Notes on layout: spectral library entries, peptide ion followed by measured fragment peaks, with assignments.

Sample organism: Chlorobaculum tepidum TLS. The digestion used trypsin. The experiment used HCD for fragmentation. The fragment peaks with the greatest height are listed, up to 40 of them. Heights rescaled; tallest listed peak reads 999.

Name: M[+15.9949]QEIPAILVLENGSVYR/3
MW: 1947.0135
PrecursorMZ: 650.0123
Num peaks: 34
183.1488 97
185.1649 194
197.1284 155
199.1802 120
215.1396 133 internal EI-CO
219.1492 148
233.1647 138
243.1343 135 internal EI
276.1017 182 b2
303.3435 101
338.1834 139 y2
351.0716 107
364.8596 102
379.1732 121
379.7113 107
400.7075 118
405.1430 181 b3
432.2375 139
518.2273 484 b4
567.3073 138
581.3052 196 y5
582.3010 108
586.2955 634
628.8566 126
630.3204 131
686.3172 617 b6
695.3478 505 y6
799.4006 703 b7
824.3901 999 y7
912.4859 213 b8
937.4727 805 y8
1002.6035 148
1036.5454 259 y9
1069.2697 123
Confidence in the match: 0.99

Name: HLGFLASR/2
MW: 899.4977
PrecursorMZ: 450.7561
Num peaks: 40
197.1283 43
205.0970 34 internal GF
206.1288 46
207.1127 70
217.0818 85
223.1553 607 a2
229.1180 41
230.1497 55
235.1075 45
235.1440 197
237.0900 36
245.0766 42
245.1240 40 y2-NH3
251.1502 376 b2
262.1395 66
290.1610 59 b3-H2O
294.1480 79
316.1615 59 y3-NH3
318.1812 116 internal LGF
329.2060 75
333.1884 35 y3
350.2188 135
409.2080 82
426.2709 57
441.7512 45 parent-H2O^2
446.2722 45 y4
490.2699 48
503.3298 60
524.2347 68
560.3571 34
593.3404 70 y5
600.3819 43
631.3920 64
632.3959 67
637.3190 75
650.3619 999 y6
657.4042 120
736.3913 33
745.4409 46 y7-H2O
763.4450 575 y7
Confidence in the match: 0.99